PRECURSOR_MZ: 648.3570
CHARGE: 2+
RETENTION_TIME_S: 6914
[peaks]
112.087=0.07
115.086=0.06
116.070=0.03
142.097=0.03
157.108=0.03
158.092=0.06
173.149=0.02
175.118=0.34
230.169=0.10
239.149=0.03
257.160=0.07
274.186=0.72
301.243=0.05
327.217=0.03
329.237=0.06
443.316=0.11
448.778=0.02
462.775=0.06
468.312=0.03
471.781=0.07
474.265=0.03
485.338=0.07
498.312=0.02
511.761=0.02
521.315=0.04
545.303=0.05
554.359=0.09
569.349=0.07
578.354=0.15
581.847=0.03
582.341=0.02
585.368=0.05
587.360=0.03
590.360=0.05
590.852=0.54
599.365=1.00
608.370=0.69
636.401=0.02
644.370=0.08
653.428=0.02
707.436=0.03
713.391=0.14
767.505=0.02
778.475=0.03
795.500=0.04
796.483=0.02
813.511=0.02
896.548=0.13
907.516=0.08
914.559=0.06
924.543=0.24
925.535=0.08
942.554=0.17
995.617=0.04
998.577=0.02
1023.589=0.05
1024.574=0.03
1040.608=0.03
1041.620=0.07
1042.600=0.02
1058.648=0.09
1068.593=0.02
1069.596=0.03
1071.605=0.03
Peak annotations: immonium R-NH3 = 112.09, y1-H2O = 157.11, y1-NH3 = 158.09, y1 = 175.12, tag ion = 230.17, y2-NH3 = 257.16, y2 = 274.19, a1 = 301.24, b4-H3PO4^2 = 327.22, b1 = 329.24, b7-H3PO4^2 = 462.78, b2-NH3 = 468.31, y4 = 474.27, b2 = 485.34, b7^2 = 511.76, y5 = 545.30, b3-H3PO4 = 554.36, prec-H3PO4^2 = 599.37, y6 = 644.37, b4-H3PO4 = 653.43, y7-H3PO4 = 713.39, b6-H3PO4 = 795.50, b7-H3PO4 = 924.54
Likeliest peptide: [+229.1629]-VRS[+79.9663]VAAEVR (confidence 99%)
Mods: a TMT 6/10/11-plex tag on the N-terminus and phosphorylation on S3
Calculated mass: 1294.6961 Da
Mass error: +2.5 ppm
Matched intensity: 52%
Taxon: Chlamydomonas reinhardtii
Observed mass: 1294.699 Da
Order taken from the database: A6-E7

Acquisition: In terms of species, the sample is from Chlamydomonas reinhardtii. The sample: method: TMT 6-plex, Q Exactive Plus. The protein sample was treated with trypsin for digestion. MS2 fragmentation method: HCD.